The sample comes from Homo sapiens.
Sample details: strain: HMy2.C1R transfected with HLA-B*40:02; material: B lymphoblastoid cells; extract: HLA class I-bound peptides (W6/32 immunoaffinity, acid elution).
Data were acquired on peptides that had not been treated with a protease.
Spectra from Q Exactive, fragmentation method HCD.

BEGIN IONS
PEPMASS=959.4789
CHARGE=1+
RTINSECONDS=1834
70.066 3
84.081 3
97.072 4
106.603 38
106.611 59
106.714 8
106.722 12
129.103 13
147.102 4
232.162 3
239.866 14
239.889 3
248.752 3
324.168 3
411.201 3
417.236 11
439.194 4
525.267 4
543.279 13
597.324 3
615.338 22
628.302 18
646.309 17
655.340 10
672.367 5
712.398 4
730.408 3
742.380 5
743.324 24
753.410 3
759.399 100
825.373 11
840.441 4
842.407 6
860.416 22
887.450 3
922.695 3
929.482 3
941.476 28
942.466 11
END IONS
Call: AESPSRDVV (prob. 0.99)
Modifications: none; Mass error: -0.4 ppm; Bonds covered: 5 of 8; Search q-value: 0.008; Protein match: BCAS3 microtubule associated cell migration factor (BCAS3, Q9H6U6); Position in protein: 867-875; Protein's organism: Homo sapiens
Identified fragments: 70.066 -> imm(P) | 628.302 -> b6 | 655.340 -> y6-NH3 | 672.367 -> y6 | 742.380 -> y7-NH3 | 743.324 -> b7 | 759.399 -> y7 | 825.373 -> b8-NH3 | 842.407 -> b8 | 941.476 -> parent-H2O | 942.466 -> parent-NH3